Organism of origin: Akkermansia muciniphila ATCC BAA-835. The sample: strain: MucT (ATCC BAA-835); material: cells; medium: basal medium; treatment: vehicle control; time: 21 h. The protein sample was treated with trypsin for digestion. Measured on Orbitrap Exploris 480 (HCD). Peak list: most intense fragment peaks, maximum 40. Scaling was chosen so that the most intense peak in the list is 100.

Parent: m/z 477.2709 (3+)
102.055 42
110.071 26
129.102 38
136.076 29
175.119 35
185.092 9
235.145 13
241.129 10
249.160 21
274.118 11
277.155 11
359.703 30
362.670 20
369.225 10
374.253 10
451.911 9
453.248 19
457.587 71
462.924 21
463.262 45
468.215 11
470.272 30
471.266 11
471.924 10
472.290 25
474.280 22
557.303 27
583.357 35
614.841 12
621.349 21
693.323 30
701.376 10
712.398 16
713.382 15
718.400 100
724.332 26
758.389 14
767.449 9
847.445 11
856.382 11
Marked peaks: 102.055 is Imm-E, 175.119 is y1, 359.703 is y6^2, 453.248 is b5-NH3, 470.272 is b5, 471.266 is precursor-H2O^3, 474.280 is y4, 583.357 is b6, 621.349 is y5, 701.376 is y6-NH3, 712.398 is b7, 718.400 is y6, 847.445 is y7
Possible sequences:
1. KAGVNIEPFNGKR | confident, 99%
PTMs: none; Calculated monoisotopic mass: 1428.7837 Da; Explained intensity: 41%; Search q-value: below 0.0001; Protein: Cardiolipin synthase (Amuc_2033, B2UP72); Species: Akkermansia muciniphila; Stretches of unproven order: K1-N5, N10-K12